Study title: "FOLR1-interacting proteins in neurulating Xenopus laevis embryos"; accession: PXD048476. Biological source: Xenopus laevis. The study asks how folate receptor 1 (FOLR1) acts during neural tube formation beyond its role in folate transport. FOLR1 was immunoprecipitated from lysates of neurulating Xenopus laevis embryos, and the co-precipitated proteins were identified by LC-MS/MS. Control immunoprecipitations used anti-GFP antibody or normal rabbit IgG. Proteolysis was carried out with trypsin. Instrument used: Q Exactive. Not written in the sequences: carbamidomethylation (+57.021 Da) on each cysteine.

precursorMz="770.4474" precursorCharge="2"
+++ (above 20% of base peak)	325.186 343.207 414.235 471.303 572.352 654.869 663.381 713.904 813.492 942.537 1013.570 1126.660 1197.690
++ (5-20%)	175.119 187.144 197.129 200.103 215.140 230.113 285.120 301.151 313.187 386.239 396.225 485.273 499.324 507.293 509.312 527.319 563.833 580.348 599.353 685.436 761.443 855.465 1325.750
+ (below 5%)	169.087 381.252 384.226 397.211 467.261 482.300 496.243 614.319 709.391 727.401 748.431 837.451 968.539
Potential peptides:
#1 LTQALAEQLTKPAR (0.99)
Mods: none; Molecular formula: C67H118N20O21; Calculated monoisotopic mass: 1538.8780 Da; Mass error: +1.4 ppm; Backbone bonds with an ion: 11 of 13
Fragment annotation: 175.119: y1 | 187.144: a2 | 197.129: b2-18 | 200.103: internal-QA | 215.140: b2 | 230.113: internal-TQ | 301.151: internal-TQA | 313.187: internal-QAL | 325.186: b3-18 | 343.207: y3 | 384.226: internal-QALA | 386.239: a4 | 396.225: b4-18 | 397.211: b4-17 | 414.235: b4 | 471.303: y4 | 499.324: a5 | 507.293: y9^2+ | 509.312: b5-18 | 527.319: b5 | 563.833: y10^2+ | 572.352: y5 | 580.348: b6-18 | 599.353: b11^2+ | 654.869: y12-17^2+ | 663.381: y12^2+ | 685.436: y6 | 709.391: b7-18 | 713.904: y13^2+ | 727.401: b7 | 761.443: parent-18^2+ | 813.492: y7 | 837.451: b8-18 | 855.465: b8 | 942.537: y8 | 968.539: b9 | 1013.570: y9 | 1126.660: y10 | 1197.690: b11 | 1325.750: y12